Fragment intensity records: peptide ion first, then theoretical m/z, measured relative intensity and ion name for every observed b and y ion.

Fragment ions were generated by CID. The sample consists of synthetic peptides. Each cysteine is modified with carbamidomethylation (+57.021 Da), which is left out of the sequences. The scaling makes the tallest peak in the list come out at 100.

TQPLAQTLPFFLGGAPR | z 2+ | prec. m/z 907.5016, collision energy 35
272.172  3 y2
400.230  2 y4
440.250  2 b4
457.252  10 y5
511.287  8 b5
570.336  5 y6
639.346  6 b6
717.404  5 y7
740.394  8 b7
792.948  100 y15++
853.478  31 b8
961.525  97 y9
1074.609  21 y10
1175.657  21 y11
1244.667  2 b11
1303.716  18 y12
1357.751  5 b12
1374.753  10 y13
1542.832  5 b15
1584.890  8 y15

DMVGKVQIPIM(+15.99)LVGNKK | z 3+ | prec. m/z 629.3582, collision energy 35
247.075  13 b2
346.143  3 b3
379.697  3 b7++
389.251  2 y3
403.165  7 b4
436.239  3 b8++
446.272  15 y4
459.776  2 y8++
484.765  7 b9++
508.302  70 y9++
531.260  3 b5
541.307  3 b10++
545.341  18 y5
564.844  23 y10++
614.825  13 b11++
658.425  22 y6
671.367  3 b12++
678.408  25 y12++
720.901  2 b13++
742.455  17 y13++
749.412  3 b14++
758.387  20 b7
770.966  100 y14++
805.460  28 y7
806.433  8 b15++
820.500  77 y15++
870.481  5 b16++
871.471  45 b8
918.544  7 y8
1015.597  28 y9
1081.607  3 b10
1128.681  3 y10

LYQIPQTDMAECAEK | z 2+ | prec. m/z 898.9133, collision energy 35
277.155  2 b2
405.213  30 b3
507.223  3 y4
518.297  17 b4
636.266  4 y5
640.268  9 y11++
696.810  1 y12++
707.303  2 y6
743.409  2 b6
760.840  8 y13++
838.343  3 y7
842.371  2 y14++
844.456  2 b7
953.370  3 y8
959.483  1 b8
1054.418  3 y9
1090.524  2 b9
1161.561  2 b10
1182.477  1 y10
1279.529  100 y11
1290.604  3 b11
1392.613  10 y12
1650.714  1 b14

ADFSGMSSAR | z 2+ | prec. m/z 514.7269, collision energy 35
175.119  5 y1
187.071  8 b2
246.156  6 y2
333.188  23 y3
334.140  18 b3
420.220  55 y4
421.172  29 b4
421.695  100 y8++
478.193  12 b5
479.208  8 y9++
551.261  28 y5
608.282  87 y6
609.234  47 b6
695.314  63 y7
696.266  27 b7
783.298  5 b8
842.383  29 y8
854.335  3 b9